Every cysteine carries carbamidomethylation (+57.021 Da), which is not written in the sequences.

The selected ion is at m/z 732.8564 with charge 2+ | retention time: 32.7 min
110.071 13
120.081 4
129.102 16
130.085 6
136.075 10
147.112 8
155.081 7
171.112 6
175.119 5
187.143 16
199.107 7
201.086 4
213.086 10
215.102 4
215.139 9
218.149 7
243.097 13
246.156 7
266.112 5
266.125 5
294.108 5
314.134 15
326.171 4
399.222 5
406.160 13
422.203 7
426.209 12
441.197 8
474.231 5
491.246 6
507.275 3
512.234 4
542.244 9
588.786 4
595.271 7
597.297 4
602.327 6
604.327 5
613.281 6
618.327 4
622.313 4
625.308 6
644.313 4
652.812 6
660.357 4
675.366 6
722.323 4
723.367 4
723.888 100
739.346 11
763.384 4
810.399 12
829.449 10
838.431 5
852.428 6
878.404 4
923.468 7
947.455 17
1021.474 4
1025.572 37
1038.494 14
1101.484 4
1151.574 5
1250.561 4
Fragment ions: 314.134: b3, 1038.494: y10, 110.071: H immonium, 426.209: y4, 739.346: y7, 542.244: b5, 441.197: internal-PDLD, 595.271: b6-H2O, 199.107: b2, 923.468: y9, 171.112: a2, 852.428: y8, 613.281: b6, 625.308: y6, 652.812: b12^2, 1151.574: y11, 512.234: internal-PDLDA, 1021.474: y10-NH3, 326.171: internal-PDL, 722.323: y7-NH3, 588.786: b11^2
Peptide call: TPDLDAINAQHQAA
Match confidence: 0.99
Chemical formula: C61H97N19O23
Monoisotopic mass: 1463.7005 Da
Precursor mass error: -1.5 ppm
Intensity explained: 27%
Backbone bonds with an ion: 10 of 13
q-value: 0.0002
Precursor neutral mass: 1463.698 Da
Peptide ends: one end was not made by the enzyme

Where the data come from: The analysed material came from Prevotella intermedia ATCC 25611 = DSM 20706. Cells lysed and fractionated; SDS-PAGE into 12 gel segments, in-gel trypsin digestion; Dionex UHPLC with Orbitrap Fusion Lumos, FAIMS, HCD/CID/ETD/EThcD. Enzyme: trypsin. MS instrument: Orbitrap Fusion Lumos.